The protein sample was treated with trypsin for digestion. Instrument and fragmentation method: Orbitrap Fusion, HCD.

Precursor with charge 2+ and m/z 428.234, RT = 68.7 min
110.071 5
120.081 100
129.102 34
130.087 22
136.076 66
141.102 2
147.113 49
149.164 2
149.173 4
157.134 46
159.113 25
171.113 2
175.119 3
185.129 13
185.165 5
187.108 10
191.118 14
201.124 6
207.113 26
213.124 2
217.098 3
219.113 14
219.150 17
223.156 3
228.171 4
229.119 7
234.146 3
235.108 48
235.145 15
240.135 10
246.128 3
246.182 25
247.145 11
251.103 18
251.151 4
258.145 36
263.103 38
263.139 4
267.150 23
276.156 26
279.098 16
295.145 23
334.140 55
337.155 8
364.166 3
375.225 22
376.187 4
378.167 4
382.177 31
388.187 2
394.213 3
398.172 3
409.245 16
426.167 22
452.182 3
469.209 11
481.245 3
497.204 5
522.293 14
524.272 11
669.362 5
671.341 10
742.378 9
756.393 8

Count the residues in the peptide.
A total of 7 residues.

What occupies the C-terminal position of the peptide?
Lysine (K).

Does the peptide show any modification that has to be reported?
Nope.

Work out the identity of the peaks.
y_1: 147.113
y_2: 276.156
y_3: 375.225
y_4: 522.293
y_5: 669.362
y_6: 756.393
b_2: 187.108
b_4: 481.245
y_1-H2O: 129.102
y_1-NH3: 130.087
y_2-H2O: 258.145
a_2: 159.113
int. SFF-H2O: 364.166
int. FVE: 376.187
int. SFF: 382.177
int. FFV: 394.213
immonium F: 120.081

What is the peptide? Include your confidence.
1. VSFFVEK (prob. 0.99)

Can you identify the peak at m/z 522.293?
The ion observed at m/z 522.293 is y_4. It represents the last 4 residues (FVEK), charge 1+.